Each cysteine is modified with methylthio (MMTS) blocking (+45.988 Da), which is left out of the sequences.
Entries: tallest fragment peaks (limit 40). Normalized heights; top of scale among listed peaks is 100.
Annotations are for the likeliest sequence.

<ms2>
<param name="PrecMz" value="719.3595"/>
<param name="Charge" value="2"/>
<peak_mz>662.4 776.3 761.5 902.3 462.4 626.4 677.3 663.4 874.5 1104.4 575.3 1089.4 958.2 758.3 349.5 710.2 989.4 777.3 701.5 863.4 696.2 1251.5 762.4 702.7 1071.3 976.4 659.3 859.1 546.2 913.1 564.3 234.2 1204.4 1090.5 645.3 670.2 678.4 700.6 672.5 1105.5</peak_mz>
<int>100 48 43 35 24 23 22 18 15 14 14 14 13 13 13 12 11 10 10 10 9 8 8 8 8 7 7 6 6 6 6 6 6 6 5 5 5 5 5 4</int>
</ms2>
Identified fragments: 234.2 -> y2; 462.4 -> y4; 575.3 -> y5; 662.4 -> y6; 761.5 -> y7; 874.5 -> y8; 989.4 -> y9; 1104.4 -> y10; 1251.5 -> y11; 626.4 -> y11(2+); 564.3 -> b5; 677.3 -> b6; 776.3 -> b7; 863.4 -> b8; 976.4 -> b9; 1204.4 -> b11; 645.3 -> y6-NH3; 546.2 -> b5-H2O; 659.3 -> b6-H2O; 758.3 -> b7-H2O; 710.2 -> precursor-H2O(2+); 663.4 -> y6 M+1; 678.4 -> b6 M+1; 762.4 -> y7 M+1; 777.3 -> b7 M+1; 1105.5 -> y10 M+1
Interpretation: GEFDDLVSIIDSK
Match confidence: firm
Theoretical neutral mass: 1436.7035 Da
Backbone bonds with an ion: 9 of 12
Protein: Uncharacterized protein (BEMITA_LOCUS4141, A0A9P0A634)

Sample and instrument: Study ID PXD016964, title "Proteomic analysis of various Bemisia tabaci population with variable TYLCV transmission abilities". Sample species: Bemisia tabaci. Digestion protease: trypsin. The instrument in this experiment was LTQ Orbitrap Velos. MS2 resolution: low (0.5 m/z tolerance).